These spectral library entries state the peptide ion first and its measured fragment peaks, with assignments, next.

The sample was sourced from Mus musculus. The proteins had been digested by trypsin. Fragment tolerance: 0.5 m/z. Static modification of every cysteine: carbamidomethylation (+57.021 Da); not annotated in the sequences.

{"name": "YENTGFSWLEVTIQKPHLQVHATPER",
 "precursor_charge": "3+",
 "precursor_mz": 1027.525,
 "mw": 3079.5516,
 "peak_list": [[159.10, 9, "immonium W"], [168.03, 9], [175.11, 23, "y1"], [186.13, 12], [204.01, 28], [215.11, 10], [216.05, 14], [226.17, 10], [239.17, 10], [242.17, 10], [244.06, 17], [262.09, 10], [265.08, 38, "a2"], [272.02, 11], [273.11, 25], [274.04, 13], [292.21, 10], [293.13, 32, "b2"], [294.14, 10], [296.24, 17], [300.15, 13], [401.07, 11], [401.38, 13, "y3"], [407.11, 16, "b3"], [412.15, 10], [445.27, 13], [499.20, 10], [504.18, 10], [573.22, 11, "y5"], [594.85, 9], [643.12, 19, "y11²⁺"], [684.41, 11], [710.35, 13, "y6"], [740.27, 11], [754.53, 11], [763.48, 15], [771.79, 10], [777.11, 9], [790.57, 9], [806.62, 10], [819.39, 10], [877.96, 23], [878.43, 23, "y15²⁺"], [878.83, 19], [901.71, 11], [919.26, 10], [920.43, 11], [928.38, 21], [937.44, 25, "y8"], [956.81, 23], [957.42, 13], [982.51, 9], [991.99, 20, "y17²⁺"], [992.57, 17], [992.98, 30], [995.34, 17], [1006.82, 10], [1035.56, 10], [1040.31, 9], [1048.54, 19], [1048.99, 30, "y18²⁺"], [1049.49, 30], [1133.08, 10], [1141.62, 13], [1142.08, 33, "y19²⁺"], [1143.21, 12], [1143.68, 9], [1147.47, 9], [1164.36, 11], [1176.66, 11], [1181.59, 9], [1185.12, 20], [1185.61, 37, "y20²⁺"], [1186.16, 18], [1186.62, 27], [1258.72, 20], [1259.15, 33, "y21²⁺"], [1260.06, 14], [1284.74, 89, "y11"], [1285.39, 21], [1285.76, 100], [1286.71, 18], [1287.11, 11], [1287.62, 51, "y22²⁺"], [1288.25, 18], [1309.56, 9, "b11-NH3"], [1338.18, 23, "y23²⁺"], [1339.55, 11], [1351.71, 10], [1382.48, 13], [1394.95, 9, "y24²⁺"], [1395.73, 25, "y12-NH3"], [1412.62, 13, "y12"], [1413.88, 15], [1490.02, 9], [1523.76, 11], [1540.68, 20, "b13 or y13"], [1541.75, 18], [1654.86, 9], [1754.91, 13, "y15"]]}
Estimated probability: 0.99

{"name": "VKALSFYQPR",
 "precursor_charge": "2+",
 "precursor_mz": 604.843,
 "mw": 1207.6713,
 "peak_list": [[110.10, 3], [112.05, 2], [117.11, 1], [120.01, 1], [128.82, 4], [129.12, 100], [129.45, 7], [130.06, 12], [133.08, 1], [135.99, 4, "immonium Y"], [140.19, 1], [141.02, 2], [147.06, 2], [155.04, 3], [157.19, 3, "y1-H2O"], [158.13, 1], [159.08, 1], [169.12, 3], [170.10, 1], [175.12, 3, "y1"], [182.12, 3], [183.12, 3], [185.10, 3], [197.11, 4], [199.18, 4], [200.18, 2], [201.10, 4], [207.18, 1], [209.24, 1], [210.15, 4, "b2-H2O"], [211.13, 3], [212.20, 2], [228.19, 20, "b2"], [228.66, 2], [229.17, 6], [244.15, 2], [255.14, 5, "y2-NH3"], [256.14, 3], [261.17, 2], [265.05, 2], [272.21, 8, "y2"], [281.26, 1], [282.23, 1], [282.95, 2], [292.14, 1], [295.33, 1], [299.23, 7, "b3"], [300.06, 2], [313.23, 2], [341.16, 8], [357.10, 2], [374.05, 1], [382.23, 2, "y3-H2O"], [383.07, 3], [384.26, 3, "a4"], [385.39, 2], [386.23, 2], [398.11, 1], [400.20, 3, "y3"], [413.46, 2], [415.89, 1], [420.39, 1], [456.93, 2], [463.75, 1], [499.27, 2], [528.27, 1], [530.26, 2], [554.29, 2], [555.31, 4, "y9²⁺"], [556.00, 11], [562.28, 2], [563.23, 5, "y4"], [564.15, 6], [584.36, 1], [587.67, 1], [632.35, 2], [647.18, 1], [710.38, 8, "y5"], [711.24, 8], [712.30, 2], [716.12, 1], [780.35, 2], [797.38, 28, "y6"], [798.34, 20], [799.04, 3], [799.39, 4], [808.39, 2], [837.26, 1], [894.65, 1], [910.47, 21, "y7"], [911.49, 20], [912.37, 6], [964.44, 2], [965.44, 2], [981.53, 62, "y8"], [982.16, 2], [982.55, 40], [983.52, 15], [984.55, 2], [1109.56, 2, "y9"]]}
Estimated probability: 0.99

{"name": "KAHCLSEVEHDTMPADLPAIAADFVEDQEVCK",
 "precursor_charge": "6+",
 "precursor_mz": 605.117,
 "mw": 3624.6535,
 "peak_list": [[147.06, 21, "y1"], [157.10, 10], [169.15, 53, "b3²⁺"], [185.11, 18], [199.15, 7], [201.12, 9], [219.15, 8], [227.05, 11], [229.13, 9], [235.12, 9], [244.13, 13], [256.16, 7], [258.14, 25], [272.14, 9], [282.20, 18], [284.13, 89], [285.04, 17], [307.17, 61, "y2"], [308.17, 11], [309.19, 12, "a3"], [353.25, 15], [355.08, 9], [371.13, 11], [373.12, 15], [405.14, 12], [406.20, 35, "y3"], [463.77, 7], [469.86, 14], [470.34, 9], [484.11, 9], [485.11, 7], [504.33, 11], [513.64, 9], [517.23, 10, "y4-H2O"], [535.26, 20, "y4"], [536.24, 10], [539.30, 35], [540.22, 17], [596.19, 9], [608.16, 13], [608.64, 23], [631.48, 7], [645.72, 11], [646.28, 23, "y5-NH3"], [647.37, 8, "y5-NH3 iso1"], [653.78, 16, "b11²⁺"], [663.32, 25, "y5"], [678.49, 9], [682.30, 9], [686.41, 26], [687.32, 14], [695.23, 13], [695.74, 17], [696.25, 13], [697.27, 8], [704.30, 31, "b12²⁺"], [704.75, 20], [705.27, 22], [732.81, 15], [748.22, 8], [756.29, 8], [760.75, 29], [761.37, 19, "y6-NH3"], [761.84, 18], [769.84, 61, "b13²⁺"], [770.33, 56], [770.83, 40], [771.38, 16], [772.22, 10], [778.36, 27, "y6"], [779.26, 20], [780.39, 11], [854.39, 8], [854.90, 9], [889.09, 7], [889.42, 18, "y7-H2O"], [890.36, 13], [907.40, 71, "y7"], [908.41, 40, "y7 iso1"], [909.29, 16], [911.42, 100, "b16²⁺"], [911.91, 91], [912.36, 70], [912.86, 47], [913.40, 23], [954.44, 10], [967.91, 43], [968.36, 74, "b17²⁺"], [968.94, 44], [969.44, 28], [969.99, 25], [970.60, 8], [1006.47, 17, "y8"], [1051.97, 17, "b19²⁺"], [1052.56, 16], [1053.04, 17], [1053.58, 12], [1268.58, 8, "y10"], [1339.65, 8, "y11"], [1538.74, 9, "b13"]]}
Estimated probability: 0.99

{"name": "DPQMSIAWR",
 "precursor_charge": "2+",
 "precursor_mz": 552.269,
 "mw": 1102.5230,
 "peak_list": [[110.08, 17], [113.15, 17], [115.13, 14], [120.13, 62], [125.03, 26], [129.04, 62], [130.04, 27], [131.12, 14], [136.11, 20], [147.11, 25], [157.92, 13], [167.06, 30], [173.11, 20], [175.10, 73, "y1"], [182.26, 12], [183.11, 12], [184.03, 37], [185.03, 75, "a2"], [195.17, 39, "b2-H2O"], [196.04, 15], [197.08, 14], [198.14, 12], [199.22, 18], [200.98, 20], [213.08, 20, "b2"], [213.52, 11], [215.17, 22], [222.92, 14], [226.09, 43], [234.92, 12], [242.17, 19], [243.11, 16], [257.97, 14], [258.95, 13], [261.92, 15], [276.16, 22], [282.88, 23], [306.02, 21], [308.24, 13], [311.05, 12], [313.17, 14, "a3"], [322.99, 12, "b3-H2O"], [325.22, 27], [339.04, 11], [341.03, 40, "b3"], [353.08, 13], [358.35, 11], [386.24, 17], [391.89, 26], [415.08, 14], [430.16, 14], [432.19, 58, "y3"], [433.27, 13, "y3 iso1"], [433.99, 15], [437.25, 19], [451.45, 22], [452.22, 14], [456.62, 15], [463.81, 19], [470.42, 12], [471.24, 12], [477.97, 17], [478.40, 15], [482.89, 18], [494.88, 11], [506.01, 15], [509.92, 11], [530.40, 14], [532.47, 18], [545.43, 42, "y4"], [556.33, 11], [559.24, 14, "b5"], [576.30, 12], [585.34, 11], [604.77, 11], [608.91, 14], [611.54, 15], [631.90, 24], [632.36, 96, "y5"], [633.32, 36, "y5 iso1"], [634.12, 20], [641.49, 15], [658.47, 13], [676.81, 14], [690.01, 17], [701.38, 18], [763.45, 100, "y6"], [763.84, 11], [764.37, 35], [765.62, 13], [819.68, 10], [874.10, 14], [874.42, 11], [875.35, 37], [888.36, 12], [891.47, 38, "y7"], [892.32, 16, "y7 iso1"], [916.88, 13], [971.38, 11], [1075.40, 11]]}
Estimated probability: 0.99